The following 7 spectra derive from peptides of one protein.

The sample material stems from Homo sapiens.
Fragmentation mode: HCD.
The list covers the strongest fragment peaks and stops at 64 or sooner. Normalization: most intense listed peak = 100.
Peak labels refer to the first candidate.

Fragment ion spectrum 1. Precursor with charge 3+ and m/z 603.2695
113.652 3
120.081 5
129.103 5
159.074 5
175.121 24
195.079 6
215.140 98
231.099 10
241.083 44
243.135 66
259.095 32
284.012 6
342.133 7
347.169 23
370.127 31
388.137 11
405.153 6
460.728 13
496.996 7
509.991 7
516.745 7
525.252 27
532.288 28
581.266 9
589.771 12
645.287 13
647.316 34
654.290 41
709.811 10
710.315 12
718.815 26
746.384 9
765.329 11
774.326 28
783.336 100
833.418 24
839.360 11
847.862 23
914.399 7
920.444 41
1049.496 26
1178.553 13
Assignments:
175.121	y1
347.169	y3
532.288	y5
647.316	y6
746.384	y7
833.418	y8
920.444	y9
460.728	y9++
1049.496	y10
525.252	y10++
1178.553	y11
589.771	y11++
654.290	y12++
718.815	y13++
783.336	y14++
847.862	y15++
243.135	b2
581.266	y11-NH3++
645.287	y12-H2O++
709.811	y13-H2O++
774.326	y14-H2O++
215.140	a2
231.099	int. EE-CO
241.083	int. EE-H2O
259.095	int. EE
370.127	int. EEE-H2O
388.137	int. EEE
710.315	y13-H2O++ M+1
Top hit: LEEEEEESSVDGKGDR - almost certain

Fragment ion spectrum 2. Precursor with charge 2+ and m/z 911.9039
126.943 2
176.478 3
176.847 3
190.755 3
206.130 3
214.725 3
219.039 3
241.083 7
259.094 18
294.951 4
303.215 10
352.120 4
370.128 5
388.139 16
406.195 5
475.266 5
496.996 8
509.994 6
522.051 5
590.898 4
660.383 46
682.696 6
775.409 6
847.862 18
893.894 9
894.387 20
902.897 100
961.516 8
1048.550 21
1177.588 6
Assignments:
303.215	y2
475.266	y4
660.383	y6
775.409	y7
961.516	y9
1048.550	y10
1177.588	y11
259.094	b2
388.139	b3
241.083	b2-H2O
370.128	b3-H2O
902.897	parent-H2O++
Top hit: EEEEEESSVDGKGDRK - almost certain

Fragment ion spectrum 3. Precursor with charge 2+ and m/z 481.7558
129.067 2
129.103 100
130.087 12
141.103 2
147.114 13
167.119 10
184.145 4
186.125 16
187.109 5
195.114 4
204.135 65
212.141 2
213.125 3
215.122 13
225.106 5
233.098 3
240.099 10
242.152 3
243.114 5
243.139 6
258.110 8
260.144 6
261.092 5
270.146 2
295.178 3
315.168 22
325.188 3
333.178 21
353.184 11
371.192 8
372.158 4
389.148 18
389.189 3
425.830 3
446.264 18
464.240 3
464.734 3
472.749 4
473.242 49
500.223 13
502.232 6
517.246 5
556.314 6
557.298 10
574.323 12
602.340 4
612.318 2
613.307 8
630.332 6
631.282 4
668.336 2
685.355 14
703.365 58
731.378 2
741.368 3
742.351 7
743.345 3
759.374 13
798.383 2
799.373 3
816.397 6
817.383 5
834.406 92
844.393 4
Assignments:
147.114	y1
204.135	y2
333.178	y3
446.264	y4
574.323	y5
703.365	y6
834.406	y7
260.144	b2
389.189	b3
517.246	b4
630.332	b5
759.374	b6
816.397	b7
129.103	y1-H2O
130.087	y1-NH3
186.125	y2-H2O
187.109	y2-NH3
315.168	y3-H2O
215.122	y4-NH3++
556.314	y5-H2O
557.298	y5-NH3
685.355	y6-H2O
817.383	y7-NH3
372.158	b3-NH3
500.223	b4-NH3
612.318	b5-H2O
613.307	b5-NH3
741.368	b6-H2O
742.351	b6-NH3
798.383	b7-H2O
799.373	b7-NH3
602.340	a5
731.378	a6
472.749	parent-H2O++
473.242	parent-NH3++
233.098	int. ME-CO
240.099	int. EQ-H2O
242.152	int. QL
258.110	int. EQ
261.092	int. ME
353.184	int. EQL-H2O
371.192	int. EQL
389.148	int. MEQ
502.232	int. MEQL
Top hit: KMEQLEGK - almost certain

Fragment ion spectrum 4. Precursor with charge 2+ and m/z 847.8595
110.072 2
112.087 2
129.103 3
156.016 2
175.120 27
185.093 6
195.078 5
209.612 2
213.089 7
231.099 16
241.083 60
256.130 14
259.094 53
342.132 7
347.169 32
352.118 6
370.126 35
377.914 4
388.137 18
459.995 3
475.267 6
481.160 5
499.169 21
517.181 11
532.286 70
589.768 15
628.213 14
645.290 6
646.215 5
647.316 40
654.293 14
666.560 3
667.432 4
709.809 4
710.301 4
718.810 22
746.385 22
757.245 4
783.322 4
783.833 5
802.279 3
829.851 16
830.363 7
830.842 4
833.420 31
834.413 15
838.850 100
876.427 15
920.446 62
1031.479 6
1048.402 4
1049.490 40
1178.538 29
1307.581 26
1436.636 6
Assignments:
175.120	y1
347.169	y3
475.267	y4
532.286	y5
647.316	y6
746.385	y7
833.420	y8
920.446	y9
1049.490	y10
1178.538	y11
589.768	y11++
1307.581	y12
654.293	y12++
1436.636	y13
718.810	y13++
259.094	b2
388.137	b3
517.181	b4
646.215	b5
1048.402	b9
1031.479	y10-H2O
645.290	y12-H2O++
709.809	y13-H2O++
710.301	y13-NH3++
241.083	b2-H2O
370.126	b3-H2O
499.169	b4-H2O
628.213	b5-H2O
231.099	a2
838.850	parent-H2O++
112.087	imm. R-NH3
Top hit: EEEEEESSVDGKGDR - almost certain

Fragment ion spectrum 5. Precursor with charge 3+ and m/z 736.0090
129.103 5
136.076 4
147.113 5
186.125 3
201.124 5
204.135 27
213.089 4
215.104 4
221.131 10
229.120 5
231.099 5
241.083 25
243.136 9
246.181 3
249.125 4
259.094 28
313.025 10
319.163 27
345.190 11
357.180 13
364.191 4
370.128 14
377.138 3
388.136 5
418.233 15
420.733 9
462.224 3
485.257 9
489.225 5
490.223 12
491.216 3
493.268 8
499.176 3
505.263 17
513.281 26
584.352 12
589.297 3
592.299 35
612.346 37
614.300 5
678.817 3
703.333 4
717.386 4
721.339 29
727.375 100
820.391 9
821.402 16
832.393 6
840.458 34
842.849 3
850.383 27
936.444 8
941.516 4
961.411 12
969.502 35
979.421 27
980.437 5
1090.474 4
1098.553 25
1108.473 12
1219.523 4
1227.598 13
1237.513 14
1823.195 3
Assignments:
147.113	y1
204.135	y2
319.163	y3
418.233	y4
505.263	y5
592.299	y6
721.339	y7
850.383	y8
979.421	y9
490.223	y9++
1108.473	y10
1237.513	y11
345.190	b3
513.281	b5
612.346	b6
727.375	b7
364.191	b7++
840.458	b8
420.733	b8++
969.502	b9
485.257	b9++
1098.553	b10
1227.598	b11
614.300	b11++
678.817	b12++
129.103	y1-H2O
186.125	y2-H2O
703.333	y7-H2O
961.411	y9-H2O
1090.474	y10-H2O
584.352	a6
941.516	a9
201.124	int. DL-CO
215.104	int. VD
229.120	int. DL
231.099	int. EE-CO
241.083	int. EE-H2O
243.136	int. LE
259.094	int. EE
357.180	int. TSPA
370.128	int. EEE-H2O
388.136	int. EEE
Top hit: RTSPAVDLEEEEEESSVDGK - almost certain

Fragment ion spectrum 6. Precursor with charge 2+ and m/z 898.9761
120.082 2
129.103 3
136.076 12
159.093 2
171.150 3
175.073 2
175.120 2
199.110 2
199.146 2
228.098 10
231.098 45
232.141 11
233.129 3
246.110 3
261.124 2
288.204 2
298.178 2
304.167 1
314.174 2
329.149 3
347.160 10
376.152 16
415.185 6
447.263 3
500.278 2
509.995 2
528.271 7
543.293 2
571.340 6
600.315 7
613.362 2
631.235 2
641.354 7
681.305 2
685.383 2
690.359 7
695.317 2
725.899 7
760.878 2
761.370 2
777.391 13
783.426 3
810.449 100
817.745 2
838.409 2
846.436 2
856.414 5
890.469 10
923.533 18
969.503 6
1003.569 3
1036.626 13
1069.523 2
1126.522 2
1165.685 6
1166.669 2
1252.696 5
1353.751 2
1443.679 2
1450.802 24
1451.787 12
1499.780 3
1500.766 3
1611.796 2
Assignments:
175.120	y1
232.141	y2
543.293	y5
600.315	y6
810.449	y8
923.533	y9
1036.626	y10
1165.685	y11
1252.696	y12
1353.751	y13
725.899	y14++
175.073	b2
246.110	b3
347.160	b4
1450.802	b15
228.098	b3-H2O
329.149	b4-H2O
856.414	b9-H2O
969.503	b10-H2O
890.469	parent-NH3++
199.110	int. TP
415.185	int. PTSE
528.271	int. PTSEL
641.354	int. PTSELL
Top hit: SSATPTSELLPLGPVDGR - almost certain

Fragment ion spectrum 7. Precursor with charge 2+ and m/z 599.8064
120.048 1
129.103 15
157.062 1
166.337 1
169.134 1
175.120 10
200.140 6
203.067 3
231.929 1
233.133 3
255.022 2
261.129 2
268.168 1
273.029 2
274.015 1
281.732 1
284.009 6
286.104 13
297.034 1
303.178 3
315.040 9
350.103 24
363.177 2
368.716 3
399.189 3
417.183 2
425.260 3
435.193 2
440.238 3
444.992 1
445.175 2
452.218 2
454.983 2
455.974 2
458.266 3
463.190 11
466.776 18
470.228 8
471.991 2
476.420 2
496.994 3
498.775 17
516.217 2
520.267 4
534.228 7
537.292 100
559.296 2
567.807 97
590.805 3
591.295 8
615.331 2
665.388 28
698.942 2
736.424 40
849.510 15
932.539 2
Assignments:
175.120	y1
303.178	y2
440.238	y3
537.292	y4
665.388	y5
736.424	y6
368.716	y6++
849.510	y7
425.260	y7++
498.775	y8++
203.067	b2
350.103	b3
463.190	b4
534.228	b5
520.267	y4-NH3
466.776	y8-CH4SO++
286.104	b3-CH4SO
399.189	b4-CH4SO
445.175	b4-H2O
470.228	b5-CH4SO
516.217	b5-H2O
435.193	a4
567.807	parent-CH4SO++
590.805	parent-H2O++
591.295	parent-NH3++
200.140	int. AK
233.133	int. M[Oxidation]L-CO
261.129	int. M[Oxidation]L
363.177	int. PHQ
Top hit: SDM[Oxidation]LAKPHQR - almost certain

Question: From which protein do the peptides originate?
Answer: Pleckstrin homology domain-containing family G member 5 (PLEKHG5, O94827).

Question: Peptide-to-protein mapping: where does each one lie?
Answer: RTSPAVDLEEEEEESSVDGK (30-49), LEEEEEESSVDGKGDR (37-52), EEEEEESSVDGKGDR (38-52), EEEEEESSVDGKGDRK (38-53), KMEQLEGK (269-276), SDMLAKPHQR (478-487), SSATPTSELLPLGPVDGR (794-811).

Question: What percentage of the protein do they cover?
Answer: Coverage by residue: 60 of 1006 (6%).